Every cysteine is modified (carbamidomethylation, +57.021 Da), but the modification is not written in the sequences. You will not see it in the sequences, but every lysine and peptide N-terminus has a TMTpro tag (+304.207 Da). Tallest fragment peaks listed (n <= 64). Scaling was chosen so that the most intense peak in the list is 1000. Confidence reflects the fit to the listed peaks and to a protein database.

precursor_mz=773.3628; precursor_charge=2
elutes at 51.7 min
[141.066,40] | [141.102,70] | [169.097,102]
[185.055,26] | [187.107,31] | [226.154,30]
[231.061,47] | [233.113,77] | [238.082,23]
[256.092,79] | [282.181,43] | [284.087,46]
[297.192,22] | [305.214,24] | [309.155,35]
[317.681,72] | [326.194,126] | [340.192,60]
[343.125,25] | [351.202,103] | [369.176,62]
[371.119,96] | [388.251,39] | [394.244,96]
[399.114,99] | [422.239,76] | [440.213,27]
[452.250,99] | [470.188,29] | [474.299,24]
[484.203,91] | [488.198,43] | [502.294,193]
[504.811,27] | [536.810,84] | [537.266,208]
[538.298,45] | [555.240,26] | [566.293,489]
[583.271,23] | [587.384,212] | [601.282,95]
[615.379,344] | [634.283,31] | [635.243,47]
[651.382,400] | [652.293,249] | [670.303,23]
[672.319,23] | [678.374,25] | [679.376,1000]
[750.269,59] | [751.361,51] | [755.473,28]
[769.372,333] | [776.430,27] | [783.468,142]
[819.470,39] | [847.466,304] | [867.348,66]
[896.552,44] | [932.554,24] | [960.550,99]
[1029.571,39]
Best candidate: M(ox)NIPALS(ph)ADDV, 99%
Mods: oxidation on M1 and phosphorylation on S7; Mass error: -0.5 ppm; Explained intensity: 64%; Cleavages seen: 7 of 10; Protein's organism: Homo sapiens; Measured neutral mass: 1544.711 Da; Residues the ladder does not order: S7-D9, D10-V11
Peak identities: 233.113 [y2 +DV], 867.348 [y8], 452.250 [b1 +M(ox)], 566.293 [b2 +N], 679.376 [b3 +I], 776.430 [b4 +P], 847.466 [b5 +A], 960.550 [b6 +L], 488.198 [y5-H3PO4], 601.282 [y6-H3PO4], 672.319 [y7-H3PO4], 769.372 [y8-H3PO4], 502.294 [b2-CH4SO], 615.379 [b3-CH4SO], 783.468 [b5-CH4SO], 896.552 [b6-CH4SO], 1029.571 [b7-H3PO4], 538.298 [a2], 651.382 [a3], 819.470 [a5], 932.554 [a6], 141.102 [int(PA-CO)], 169.097 [int(PA)], 231.061 [int(DD)], 282.181 [int(IPA)], 635.243 [int(PALS(ph)AD)], 305.214 [whole tag]

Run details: Biological source: Homo sapiens. The protein sample was treated with trypsin for digestion. Note that the data were acquired on Orbitrap Ascend with HCD fragmentation.